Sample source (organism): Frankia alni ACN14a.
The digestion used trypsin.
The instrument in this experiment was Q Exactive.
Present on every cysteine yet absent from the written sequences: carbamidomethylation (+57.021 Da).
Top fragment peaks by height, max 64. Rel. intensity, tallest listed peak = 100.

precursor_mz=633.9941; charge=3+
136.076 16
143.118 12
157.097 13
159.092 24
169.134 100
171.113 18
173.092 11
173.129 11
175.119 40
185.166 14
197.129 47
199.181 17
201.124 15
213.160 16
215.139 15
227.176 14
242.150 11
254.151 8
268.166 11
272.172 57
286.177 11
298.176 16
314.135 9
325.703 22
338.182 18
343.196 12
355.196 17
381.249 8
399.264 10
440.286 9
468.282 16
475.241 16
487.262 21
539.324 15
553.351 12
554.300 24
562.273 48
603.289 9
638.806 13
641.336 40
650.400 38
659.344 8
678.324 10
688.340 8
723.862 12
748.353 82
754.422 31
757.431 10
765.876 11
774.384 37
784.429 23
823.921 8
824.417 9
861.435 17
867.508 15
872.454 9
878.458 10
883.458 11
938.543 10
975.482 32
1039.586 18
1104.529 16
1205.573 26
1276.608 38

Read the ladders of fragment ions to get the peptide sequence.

Since the precursor at m/z 633.9941 has charge 3+, its neutral mass is 1898.960 Da.

Here is the y series, read from the C-terminus and starting from water plus a proton (19.018):
y1 175.119: +156.101 = R
y2 338.182: +163.063 = Y
y3 475.241: +137.059 = H
y4 562.273: +87.032 = S
y5 748.353: +186.080 = W
y6 861.435: +113.082 = L/I
y7 975.482: +114.047 = N
y8 1104.529: +129.047 = E
y9 1205.573: +101.044 = T
y10 1276.608: +71.035 = A
Interval from the last y ion to the full peptide (MH+): 623.36 = an unresolved gap

Stepping through the b ions from the N-terminus, beginning from a proton (1.007):
b(n) 157.097: +156.090 = possibly R, or G + V (order not shown)
b(n) 254.151: +97.054 = P

The complement of y 1276.608 lies 370.22 from b 254.151: an unresolved gap

Together the steps give [156.090 Da]P[370.22 Da]ATENLWSHYR, with each open stretch written as its mass. Leu and Ile weigh the same, so both are written L.

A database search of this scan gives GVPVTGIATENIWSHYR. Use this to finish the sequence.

GV accounts for the 156.090 gap (calc. 156.090).
VTGI accounts for the 370.22 gap (calc. 370.222).
The whole peptide comes to 1898.964 Da, against 1898.960 measured.

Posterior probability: 99%
Peaks accounted for:
748.35 → y5
562.27 → y4
175.12 → y1
1276.61 → y10
774.38 → y13^2
975.48 → y7
1205.57 → y9
159.09 → imm(W)
338.18 → y2
355.20 → PVTG internal
861.44 → y6
298.18 → PVT internal
136.08 → imm(Y)
475.24 → y3
1104.53 → y8
468.28 → PVTGI internal
539.32 → PVTGIA internal
157.10 → b2
638.81 → y10^2
343.20 → TGIA internal
723.86 → y12^2
286.18 → IAT internal
268.17 → IAT-H2O internal
242.15 → GIA internal
765.88 → y13-NH3^2
824.42 → y14^2 iso1
872.45 → y15^2
603.29 → y9^2
823.92 → y14^2
254.15 → b3